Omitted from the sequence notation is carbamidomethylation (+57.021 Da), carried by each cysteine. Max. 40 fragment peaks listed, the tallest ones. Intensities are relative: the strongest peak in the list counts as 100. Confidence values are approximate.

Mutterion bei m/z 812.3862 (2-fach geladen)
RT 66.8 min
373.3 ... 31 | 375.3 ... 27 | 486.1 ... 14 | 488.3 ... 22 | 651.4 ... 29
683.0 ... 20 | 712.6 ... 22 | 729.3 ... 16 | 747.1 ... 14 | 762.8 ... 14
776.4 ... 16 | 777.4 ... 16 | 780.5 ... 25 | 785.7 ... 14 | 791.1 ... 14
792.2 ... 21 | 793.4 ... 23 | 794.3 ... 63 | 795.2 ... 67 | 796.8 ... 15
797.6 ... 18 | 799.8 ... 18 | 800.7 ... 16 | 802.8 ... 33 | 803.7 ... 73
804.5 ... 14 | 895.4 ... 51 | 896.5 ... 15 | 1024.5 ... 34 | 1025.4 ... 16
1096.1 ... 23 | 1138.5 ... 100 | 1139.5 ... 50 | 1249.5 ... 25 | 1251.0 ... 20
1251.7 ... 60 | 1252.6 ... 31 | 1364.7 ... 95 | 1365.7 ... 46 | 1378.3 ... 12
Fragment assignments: 375.3 = y3; 488.3 = y4; 651.4 = y5; 780.5 = y6; 895.4 = y7; 1024.5 = y8; 1138.5 = y9; 1251.7 = y10; 1364.7 = y11; 683.0 = y11^2; 747.1 = y12^2; 373.3 = b3; 729.3 = b6; 803.7 = precursor-H2O^2; 896.5 = y7+i; 1025.4 = y8+i; 1139.5 = y9+i; 1252.6 = y10+i; 1365.7 = y11+i
Plausible peptides:
  MQLLNEDEYIEAR (confidence 0.99)
Mods: none; Elemental formula: C69H110N18O25S; Monoisotopic mass: 1622.7610 Da; Error: -2.0 ppm; Intensity explained: 61%; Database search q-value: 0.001; Taxon: Borreliella burgdorferi; Measured neutral mass: 1622.758 Da

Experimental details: The sample material stems from Borreliella burgdorferi. Sample details: run type: fraction series; strain: B31-5A4; material: cell lysate; medium: BSK-II medium; extract: glycerol gradient 10-40% fraction; fraction: fraction 7. Cleavage enzyme: trypsin. Mass spectrometer LTQ Orbitrap Velos, fragmentation CID. Fragment m/z values are accurate only to about 0.5.